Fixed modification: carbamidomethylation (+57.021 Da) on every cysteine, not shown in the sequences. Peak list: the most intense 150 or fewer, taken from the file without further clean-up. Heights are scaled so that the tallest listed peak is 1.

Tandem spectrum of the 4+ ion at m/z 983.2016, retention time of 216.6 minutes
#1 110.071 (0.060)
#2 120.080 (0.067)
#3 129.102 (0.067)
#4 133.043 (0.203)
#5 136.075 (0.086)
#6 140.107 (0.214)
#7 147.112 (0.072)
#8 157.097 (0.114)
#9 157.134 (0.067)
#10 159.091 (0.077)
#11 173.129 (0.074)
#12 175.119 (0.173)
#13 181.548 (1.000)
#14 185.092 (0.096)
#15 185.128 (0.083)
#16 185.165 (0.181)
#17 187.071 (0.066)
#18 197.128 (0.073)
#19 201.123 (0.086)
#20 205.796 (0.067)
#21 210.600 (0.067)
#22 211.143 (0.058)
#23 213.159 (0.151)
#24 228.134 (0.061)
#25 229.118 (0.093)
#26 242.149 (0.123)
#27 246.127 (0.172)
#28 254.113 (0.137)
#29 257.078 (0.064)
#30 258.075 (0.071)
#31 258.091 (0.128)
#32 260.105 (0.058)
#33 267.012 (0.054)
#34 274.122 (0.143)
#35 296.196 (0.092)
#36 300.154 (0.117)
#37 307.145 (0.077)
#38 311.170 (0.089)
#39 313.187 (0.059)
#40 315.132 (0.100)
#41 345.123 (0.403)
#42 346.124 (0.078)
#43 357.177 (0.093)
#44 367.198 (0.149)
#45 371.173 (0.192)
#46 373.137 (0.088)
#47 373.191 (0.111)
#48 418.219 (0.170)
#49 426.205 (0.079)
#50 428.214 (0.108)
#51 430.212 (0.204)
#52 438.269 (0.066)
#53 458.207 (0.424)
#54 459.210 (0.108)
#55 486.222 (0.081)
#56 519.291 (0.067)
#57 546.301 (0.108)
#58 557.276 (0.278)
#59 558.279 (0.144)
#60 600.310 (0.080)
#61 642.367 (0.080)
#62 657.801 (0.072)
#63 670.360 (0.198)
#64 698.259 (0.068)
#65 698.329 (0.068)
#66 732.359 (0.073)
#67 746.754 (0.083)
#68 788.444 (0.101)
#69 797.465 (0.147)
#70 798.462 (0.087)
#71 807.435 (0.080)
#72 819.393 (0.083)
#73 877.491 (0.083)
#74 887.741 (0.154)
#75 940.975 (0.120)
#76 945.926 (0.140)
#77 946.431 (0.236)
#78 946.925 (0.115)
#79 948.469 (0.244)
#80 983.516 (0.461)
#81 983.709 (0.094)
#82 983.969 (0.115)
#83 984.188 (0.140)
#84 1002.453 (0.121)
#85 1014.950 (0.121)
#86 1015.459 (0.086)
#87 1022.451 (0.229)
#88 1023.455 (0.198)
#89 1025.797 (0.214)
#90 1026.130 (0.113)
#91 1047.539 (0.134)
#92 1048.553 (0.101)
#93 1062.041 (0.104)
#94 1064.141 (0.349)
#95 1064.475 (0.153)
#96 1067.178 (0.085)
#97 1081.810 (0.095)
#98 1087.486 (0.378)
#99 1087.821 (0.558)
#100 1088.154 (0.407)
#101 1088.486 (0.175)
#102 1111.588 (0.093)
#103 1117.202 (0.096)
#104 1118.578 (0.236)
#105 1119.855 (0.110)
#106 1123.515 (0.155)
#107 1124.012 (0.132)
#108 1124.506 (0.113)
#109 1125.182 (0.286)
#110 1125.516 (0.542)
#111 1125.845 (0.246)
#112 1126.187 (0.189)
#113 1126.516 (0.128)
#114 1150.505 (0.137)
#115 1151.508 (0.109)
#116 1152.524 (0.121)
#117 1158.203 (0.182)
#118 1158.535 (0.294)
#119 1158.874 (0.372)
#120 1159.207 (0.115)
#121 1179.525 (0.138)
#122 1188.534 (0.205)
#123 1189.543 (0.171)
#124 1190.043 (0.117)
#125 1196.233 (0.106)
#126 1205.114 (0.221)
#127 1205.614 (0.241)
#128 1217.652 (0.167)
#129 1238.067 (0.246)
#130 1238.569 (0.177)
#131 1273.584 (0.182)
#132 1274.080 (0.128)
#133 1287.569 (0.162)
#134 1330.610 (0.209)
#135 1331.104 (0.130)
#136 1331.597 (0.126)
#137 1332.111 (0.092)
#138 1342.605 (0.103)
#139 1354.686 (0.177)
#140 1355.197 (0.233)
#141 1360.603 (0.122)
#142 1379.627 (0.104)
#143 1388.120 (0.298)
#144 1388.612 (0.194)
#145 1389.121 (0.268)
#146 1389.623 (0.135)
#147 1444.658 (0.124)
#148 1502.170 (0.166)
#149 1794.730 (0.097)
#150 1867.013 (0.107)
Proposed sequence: SPCIVLADADLDN(+0.98)AVEFAHHGVFYHQGQCCIAASR
Conf.: 40%
Lower-ranked matches: other - 60%
Measured neutral mass: 3928.777 Da
Fragment ions: 1087.821 = y29+++ isotope; 1125.516 = y30+++ isotope; 458.207 = b4; 1088.154 = y29+++ 2nd isotope; 345.123 = b3; 1087.486 = y29+++; 1158.874 = y31+++ 2nd isotope; 1388.120 = y24++; 1158.535 = y31+++ isotope; 1125.182 = y30+++; 557.276 = b5; 1389.121 = y24++ 2nd isotope; 1125.845 = y30+++ 2nd isotope; 946.431 = y16++ isotope; 1022.451 = y9; 1330.610 = y23++; 430.212 = a4; 133.043 = imm(C(cam)); 670.360 = b6; 1023.455 = y9 isotope; 1388.612 = y24++ isotope; 371.173 = internal PCI; 1126.187 = y30+++ 3rd isotope; 1158.203 = y31+++; 1088.486 = y29+++ 3rd isotope; 175.119 = y1; 1502.170 = y26++; 1287.569 = y11; 1123.515 = y19++; 558.279 = b5 isotope; 945.926 = y16++; 1179.525 = y20-NH3++; 1150.505 = y10; 1389.623 = y24++ 3rd isotope; 1124.012 = y19++ isotope; 1331.104 = y23++ isotope; 1331.597 = y23++ 2nd isotope; 1444.658 = y25++; 300.154 = internal LAD; 946.925 = y16++ 2nd isotope; 1159.207 = y31+++ 3rd isotope; 157.097 = a2; 1124.506 = y19++ 2nd isotope; 373.191 = internal CIV; 1151.508 = y10 isotope; 459.210 = b4 isotope; 185.092 = b2; 373.137 = internal ADAD; 136.075 = imm(Y); 642.367 = a6; 346.124 = b3 isotope; 120.080 = imm(F); 110.071 = imm(H)

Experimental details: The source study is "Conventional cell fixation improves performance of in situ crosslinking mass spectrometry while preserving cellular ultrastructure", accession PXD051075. Species listed for the study: Escherichia coli and Homo sapiens. Sample details: strain: A549; material: cells; treatment: no fixation; dose: 1 mM labeling reagent; time: 30 min labeling; medium: Ham's F-12K with 10% FBS. The peptides come from proteins digested with trypsin. Note that the data were acquired on Orbitrap Eclipse with HCD fragmentation.